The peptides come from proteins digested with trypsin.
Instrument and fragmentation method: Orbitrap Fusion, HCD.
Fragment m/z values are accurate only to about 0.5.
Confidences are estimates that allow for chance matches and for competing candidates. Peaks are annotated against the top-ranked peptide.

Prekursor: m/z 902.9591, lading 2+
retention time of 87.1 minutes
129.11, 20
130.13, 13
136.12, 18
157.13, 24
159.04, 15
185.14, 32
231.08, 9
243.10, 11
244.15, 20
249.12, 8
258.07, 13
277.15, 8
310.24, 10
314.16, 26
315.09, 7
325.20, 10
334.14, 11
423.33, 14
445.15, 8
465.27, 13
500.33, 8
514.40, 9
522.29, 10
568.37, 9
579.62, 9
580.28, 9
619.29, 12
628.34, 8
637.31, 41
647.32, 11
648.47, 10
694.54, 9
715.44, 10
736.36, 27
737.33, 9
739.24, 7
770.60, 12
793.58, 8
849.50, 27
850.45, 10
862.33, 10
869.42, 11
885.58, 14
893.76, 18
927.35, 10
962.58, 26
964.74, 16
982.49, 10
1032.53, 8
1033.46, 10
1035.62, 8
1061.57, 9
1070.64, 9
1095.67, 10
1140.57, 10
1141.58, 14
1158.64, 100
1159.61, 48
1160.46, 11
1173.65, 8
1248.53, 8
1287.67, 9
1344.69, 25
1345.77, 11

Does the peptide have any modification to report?
No, there is none to report.

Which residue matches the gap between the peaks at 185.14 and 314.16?
The residue matching the gap of 129.02 is glutamate (E), residue mass 129.04.

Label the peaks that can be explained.
465.27 y5, 580.28 y6, 637.31 y7, 736.36 y8, 849.50 y9, 962.58 y10, 1061.57 y11, 1158.64 y12, 1287.67 y13, 1344.69 y14, 185.14 b2, 314.16 b3, 647.32 b6, 129.11 y1-H2O, 1141.58 y12-NH3, 500.33 b5-H2O, 157.13 a2, 619.29 a6 or y7-H2O, 737.33 y8+i, 850.45 y9+i, 1159.61 y12+i, 1345.77 y14+i

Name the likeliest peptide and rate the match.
{"ALEFGEPVLLVGDTGCGK": "confident"}

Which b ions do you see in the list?
b2, b3 and b6.

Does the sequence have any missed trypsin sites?
None present.

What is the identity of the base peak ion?
What appears at m/z 1158.64 is y12, namely the last 12 residues (PVLLVGDTGCGK), charge 1+.

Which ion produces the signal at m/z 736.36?
For m/z 736.36, the assignment is y8: the last 8 residues (VGDTGCGK), charge 1+.